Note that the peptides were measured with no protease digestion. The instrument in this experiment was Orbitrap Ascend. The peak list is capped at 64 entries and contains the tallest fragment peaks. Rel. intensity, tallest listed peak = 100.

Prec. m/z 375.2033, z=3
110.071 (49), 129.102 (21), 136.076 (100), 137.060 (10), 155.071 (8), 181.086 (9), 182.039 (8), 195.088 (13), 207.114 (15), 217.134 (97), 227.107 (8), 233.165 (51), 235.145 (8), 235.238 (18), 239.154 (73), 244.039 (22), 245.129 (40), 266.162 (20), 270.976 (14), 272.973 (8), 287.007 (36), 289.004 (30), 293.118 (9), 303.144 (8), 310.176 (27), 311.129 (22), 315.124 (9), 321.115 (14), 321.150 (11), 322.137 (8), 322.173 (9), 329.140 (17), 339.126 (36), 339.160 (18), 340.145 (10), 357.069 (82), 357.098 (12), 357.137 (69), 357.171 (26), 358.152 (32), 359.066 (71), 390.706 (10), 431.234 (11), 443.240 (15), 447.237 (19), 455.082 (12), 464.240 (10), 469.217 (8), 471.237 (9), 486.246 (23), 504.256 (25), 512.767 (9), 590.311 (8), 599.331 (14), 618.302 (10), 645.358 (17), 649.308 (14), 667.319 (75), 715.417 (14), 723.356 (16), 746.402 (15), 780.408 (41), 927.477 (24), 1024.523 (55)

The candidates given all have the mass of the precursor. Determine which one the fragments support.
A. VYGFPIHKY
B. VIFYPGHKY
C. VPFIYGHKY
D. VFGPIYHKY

Which one? C, VPFIYGHKY. Matched b and y fragment ions: 5 for A, 5 for B, 10 for C and 4 for D.

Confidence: 0.99
Matched peaks: 136.076 is Y immonium, 667.319 is y5, 1024.523 is y8, 110.071 is H immonium, 780.408 is y6, 358.152 is int. YGH, 310.176 is y2, 504.256 is y4, 927.477 is y7, 486.246 is y4-18, 447.237 is y3, 464.240 is y7^2+, 390.706 is y6^2+, 512.767 is y8^2+, 471.237 is int. IYGH